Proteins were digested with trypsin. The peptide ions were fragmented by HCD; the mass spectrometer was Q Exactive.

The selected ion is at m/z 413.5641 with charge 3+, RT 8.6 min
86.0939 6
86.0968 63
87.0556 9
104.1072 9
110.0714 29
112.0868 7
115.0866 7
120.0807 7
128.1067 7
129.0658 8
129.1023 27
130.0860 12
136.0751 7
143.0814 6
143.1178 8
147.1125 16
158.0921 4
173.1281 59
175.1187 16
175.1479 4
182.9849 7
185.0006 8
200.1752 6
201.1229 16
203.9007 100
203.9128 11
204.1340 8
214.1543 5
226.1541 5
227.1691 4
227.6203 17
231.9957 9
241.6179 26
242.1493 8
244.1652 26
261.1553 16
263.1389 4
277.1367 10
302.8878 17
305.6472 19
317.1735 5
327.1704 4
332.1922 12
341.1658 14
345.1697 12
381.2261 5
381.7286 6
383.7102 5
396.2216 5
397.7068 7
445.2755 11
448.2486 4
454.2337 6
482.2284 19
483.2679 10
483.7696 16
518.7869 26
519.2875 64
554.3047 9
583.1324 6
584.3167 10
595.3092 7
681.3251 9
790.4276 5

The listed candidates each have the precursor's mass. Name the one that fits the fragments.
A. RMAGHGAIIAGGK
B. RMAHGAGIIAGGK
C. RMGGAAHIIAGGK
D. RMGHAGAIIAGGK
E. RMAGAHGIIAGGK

Answer: D, RMGHAGAIIAGGK. Matches (b and y ions) = 10 for A, 9 for B, 9 for C, 13 for D and 8 for E.

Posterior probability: 99%
Assignments: 86.0968 is imm(L/I), 110.0714 is imm(H), 112.0868 is imm(R-17), 129.1023 is y1-18, 130.0860 is y1-17, 147.1125 is y1, 204.1340 is y2, 241.6179 is b4^2+, 242.1493 is int(GAI), 261.1553 is y3, 277.1367 is b5^2+, 305.6472 is b6^2+, 317.1735 is a3, 332.1922 is y4, 341.1658 is b7^2+, 345.1697 is b3, 397.7068 is b8^2+, 445.2755 is y5, 454.2337 is a4, 482.2284 is b4, 681.3251 is b7